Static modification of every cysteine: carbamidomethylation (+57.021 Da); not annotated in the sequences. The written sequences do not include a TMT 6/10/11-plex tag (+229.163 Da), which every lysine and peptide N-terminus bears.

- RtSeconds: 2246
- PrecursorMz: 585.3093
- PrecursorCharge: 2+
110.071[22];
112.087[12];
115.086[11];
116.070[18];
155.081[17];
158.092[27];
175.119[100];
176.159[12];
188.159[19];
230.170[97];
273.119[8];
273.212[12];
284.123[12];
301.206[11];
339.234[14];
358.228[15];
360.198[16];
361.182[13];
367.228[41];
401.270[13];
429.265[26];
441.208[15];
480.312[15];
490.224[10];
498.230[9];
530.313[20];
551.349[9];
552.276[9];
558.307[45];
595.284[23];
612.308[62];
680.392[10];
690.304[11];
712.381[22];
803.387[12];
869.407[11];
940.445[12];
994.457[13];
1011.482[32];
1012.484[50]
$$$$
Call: AGAEPGPGER
Assignment confidence: secure
Modifications: only the fixed ones; Chemical formula: C46[13C]4H81N14[15N]O17; Theoretical neutral mass: 1168.6039 Da; Precursor error: +0.1 ppm; Share of listed intensity explained: 62%; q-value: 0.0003; Protein match: Protein phosphatase 1 regulatory subunit 12C (PPP1R12C, Q9BZL4); Protein positions: 33-42; Organism: Homo sapiens; Precursor neutral mass: 1168.604 Da; Order not fixed by the main ion series: P5-G6, G8-E9
Peak identities:
* 112.087 = R-NH3 immonium
* 155.081 = internal PG
* 158.092 = y(1)-NH3
* 175.119 = y(1)
* 230.170 = whole tag
* 273.212 = a(1)
* 284.123 = internal EPG
* 301.206 = b(1)
* 358.228 = b(2)
* 361.182 = y(3)
* 401.270 = a(3)
* 429.265 = b(3)
* 441.208 = y(4)-NH3
* 498.230 = y(5)-NH3
* 530.313 = a(4)
* 558.307 = b(4)
* 595.284 = y(6)-NH3
* 612.308 = y(6)
* 712.381 = b(6)
* 869.407 = y(9)

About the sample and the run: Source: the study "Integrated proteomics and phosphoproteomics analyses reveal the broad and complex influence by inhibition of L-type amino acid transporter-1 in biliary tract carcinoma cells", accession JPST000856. The analysed material came from Homo sapiens. Sample conditions: strain: KKU-213; material: biliary tract cancer cells; extract: whole proteome. For digestion, trypsin was used. The data come from Q Exactive.